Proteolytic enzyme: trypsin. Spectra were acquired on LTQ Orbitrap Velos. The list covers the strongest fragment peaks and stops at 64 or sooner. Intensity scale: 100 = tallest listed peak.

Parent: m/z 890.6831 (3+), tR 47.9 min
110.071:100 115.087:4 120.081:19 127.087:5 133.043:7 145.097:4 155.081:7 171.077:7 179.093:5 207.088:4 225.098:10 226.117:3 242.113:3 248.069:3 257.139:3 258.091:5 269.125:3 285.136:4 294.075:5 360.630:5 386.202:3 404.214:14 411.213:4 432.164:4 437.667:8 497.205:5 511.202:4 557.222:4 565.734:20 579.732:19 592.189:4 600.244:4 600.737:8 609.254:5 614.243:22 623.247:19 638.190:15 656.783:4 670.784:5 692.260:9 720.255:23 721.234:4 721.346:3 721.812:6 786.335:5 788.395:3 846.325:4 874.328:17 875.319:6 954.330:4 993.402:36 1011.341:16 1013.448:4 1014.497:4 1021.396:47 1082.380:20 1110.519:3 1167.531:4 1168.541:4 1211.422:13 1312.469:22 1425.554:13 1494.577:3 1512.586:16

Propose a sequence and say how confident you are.
C(cam)DRC(cam)QPGFHSLTEAGC(cam)RPC(cam)SC(cam)D [almost certain]

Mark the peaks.
immonium H 110.071, immonium F 120.081, int. PG-28 127.087, a1 133.043, int. PG 155.081, int. HS-18 207.088, int. HS 225.098, int. QP 226.117, a2 248.069, int. FH-28 257.139, int. PC(cam) 258.091, int. FH 285.136, y2 294.075, b5^2+ 360.630, b3 432.164, b7^2+ 437.667, b8^2+ 511.202, b9^2+ 579.732, b10-18^2+ 614.243, b10^2+ 623.247, y5 638.190, b11-18^2+ 670.784, a5 692.260, b5 720.255, b7 874.328, y7 954.330, a8 993.402, y8 1011.341, b8 1021.396, y9 1082.380, y10 1211.422, y11 1312.469, y12 1425.554, y13-18 1494.577, y13 1512.586

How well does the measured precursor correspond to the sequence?
The theoretical m/z is 890.6839, which gives an error of -0.9 ppm.

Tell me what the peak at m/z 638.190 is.
Peak at m/z 638.190, assigned y5: the last 5 residues (PCSCD), charge 1+.